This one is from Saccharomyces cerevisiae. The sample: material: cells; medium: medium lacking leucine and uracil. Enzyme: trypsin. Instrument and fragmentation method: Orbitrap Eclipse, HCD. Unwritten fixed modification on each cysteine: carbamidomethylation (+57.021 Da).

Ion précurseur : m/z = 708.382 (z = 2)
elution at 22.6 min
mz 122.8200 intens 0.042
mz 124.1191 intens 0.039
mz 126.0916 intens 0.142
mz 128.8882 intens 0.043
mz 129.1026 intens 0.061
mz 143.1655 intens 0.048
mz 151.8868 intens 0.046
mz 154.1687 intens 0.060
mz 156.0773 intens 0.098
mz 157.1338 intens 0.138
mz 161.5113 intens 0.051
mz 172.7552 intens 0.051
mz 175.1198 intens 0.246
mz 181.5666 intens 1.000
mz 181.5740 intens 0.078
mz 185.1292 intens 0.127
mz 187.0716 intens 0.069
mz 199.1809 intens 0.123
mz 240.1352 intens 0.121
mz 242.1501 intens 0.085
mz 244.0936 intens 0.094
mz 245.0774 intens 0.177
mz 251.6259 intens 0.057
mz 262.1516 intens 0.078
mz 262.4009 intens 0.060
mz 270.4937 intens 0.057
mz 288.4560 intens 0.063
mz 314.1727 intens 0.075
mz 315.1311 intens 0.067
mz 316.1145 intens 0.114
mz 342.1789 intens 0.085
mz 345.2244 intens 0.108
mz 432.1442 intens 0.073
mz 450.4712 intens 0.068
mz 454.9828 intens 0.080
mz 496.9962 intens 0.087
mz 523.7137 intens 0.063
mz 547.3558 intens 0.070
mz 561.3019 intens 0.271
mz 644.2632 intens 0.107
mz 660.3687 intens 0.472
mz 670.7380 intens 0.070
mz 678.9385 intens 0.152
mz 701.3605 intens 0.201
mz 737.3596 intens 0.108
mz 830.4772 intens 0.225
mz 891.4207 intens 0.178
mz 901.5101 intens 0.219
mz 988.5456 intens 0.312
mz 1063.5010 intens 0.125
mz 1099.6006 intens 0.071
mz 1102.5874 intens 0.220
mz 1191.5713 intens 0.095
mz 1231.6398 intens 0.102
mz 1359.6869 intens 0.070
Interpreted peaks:
m/z 175.1198: y1 +R
m/z 345.2244: y2 +K(ac)
m/z 561.3019: y4 +SE
m/z 660.3687: y5 +V
m/z 830.4772: y6 +K(ac)
m/z 901.5101: y7 +A
m/z 988.5456: y8 +S
m/z 1102.5874: y9 +N
m/z 1231.6398: y10 +E
m/z 185.1292: b2 +IA
m/z 314.1727: b3 +E
m/z 157.1338: a2
m/z 315.1311: internal AEN
m/z 126.0916: Imm-K(ac)-NH3
Leading candidate: IAENSAK(ac)VSEK(ac)R (fairly high)
Modifications: acetylation on K7 and acetylation on K11 | Formula: C59H102N18O22 | Theoretical neutral mass: 1414.7416 Da | Bond coverage: 9 of 11 | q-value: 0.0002 | Residues whose order the peaks leave open: I1-A2, S9-E10